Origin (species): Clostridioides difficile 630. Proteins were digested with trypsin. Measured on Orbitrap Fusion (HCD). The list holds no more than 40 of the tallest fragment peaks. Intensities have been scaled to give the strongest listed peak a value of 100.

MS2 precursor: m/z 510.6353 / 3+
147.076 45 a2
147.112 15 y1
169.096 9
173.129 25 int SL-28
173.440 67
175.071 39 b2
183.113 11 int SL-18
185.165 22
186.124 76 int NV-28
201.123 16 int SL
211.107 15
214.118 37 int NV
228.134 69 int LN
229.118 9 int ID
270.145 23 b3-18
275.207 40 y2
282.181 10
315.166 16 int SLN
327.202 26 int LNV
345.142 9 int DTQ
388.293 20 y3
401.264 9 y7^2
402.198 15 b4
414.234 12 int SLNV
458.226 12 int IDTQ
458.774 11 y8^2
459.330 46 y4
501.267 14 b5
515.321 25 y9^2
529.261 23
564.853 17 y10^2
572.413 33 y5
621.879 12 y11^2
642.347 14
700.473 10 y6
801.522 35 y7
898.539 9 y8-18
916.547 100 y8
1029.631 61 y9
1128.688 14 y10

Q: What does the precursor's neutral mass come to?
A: M = (m/z − 1.00728) × 3 = 1528.884 Da.

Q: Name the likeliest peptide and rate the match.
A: SSLNVIDTQIAIKK (99%)

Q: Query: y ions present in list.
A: y1, y2, y3, y4, y5, y6, y7, y8, y9, y10 and y11.

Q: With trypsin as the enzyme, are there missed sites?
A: 1, namely after K13.

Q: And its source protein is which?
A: Aspartate--ammonia ligase (asnA, Q183C9), residues 11 to 24.